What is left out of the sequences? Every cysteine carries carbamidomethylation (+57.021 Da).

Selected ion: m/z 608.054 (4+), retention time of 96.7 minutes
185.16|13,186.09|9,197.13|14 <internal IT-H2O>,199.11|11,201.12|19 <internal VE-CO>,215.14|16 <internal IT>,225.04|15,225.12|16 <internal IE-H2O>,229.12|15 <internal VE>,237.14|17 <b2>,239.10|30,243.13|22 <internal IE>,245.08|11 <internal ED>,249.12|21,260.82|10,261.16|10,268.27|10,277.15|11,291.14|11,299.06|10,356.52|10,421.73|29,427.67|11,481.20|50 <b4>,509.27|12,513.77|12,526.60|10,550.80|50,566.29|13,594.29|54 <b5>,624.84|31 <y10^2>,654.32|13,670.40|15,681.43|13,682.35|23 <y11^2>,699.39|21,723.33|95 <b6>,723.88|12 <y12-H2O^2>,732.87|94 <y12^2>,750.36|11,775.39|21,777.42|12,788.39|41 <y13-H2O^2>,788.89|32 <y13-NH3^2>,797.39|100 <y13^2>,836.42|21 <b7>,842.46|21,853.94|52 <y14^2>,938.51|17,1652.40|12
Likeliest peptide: HVEDIEIETDAERITDRYPK (prob. 90%)
Mods: none | Elemental formula: C104H165N29O38 | Monoisotopic mass: 2428.1870 Da | Matched intensity: 61% | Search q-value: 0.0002 | Protein match: OsmC family peroxiredoxin (aq_1515, O67481) | Position in protein: 66-85 | Taxon: Aquifex aeolicus | Measured neutral mass: 2428.187 Da

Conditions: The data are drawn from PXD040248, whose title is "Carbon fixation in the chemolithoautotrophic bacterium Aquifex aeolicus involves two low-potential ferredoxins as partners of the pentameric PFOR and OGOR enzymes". The origin of the sample is Aquifex aeolicus. Cells lysed, total soluble and membrane proteins solubilised in 5% SDS, trypsin digested on S-Trap micro columns; nano-LC C18 (EASY-spray) on Q Exactive Plus, top-10 data-dependent acquisition, Proteome Discoverer/Sequest search. Experimental condition: strain: VF5; material: cells; medium: SME mineral medium with H2/CO2 and thiosulfate; time: late exponential phase; extract: soluble fraction. Cleavage enzyme: trypsin. Fragmentation | HCD.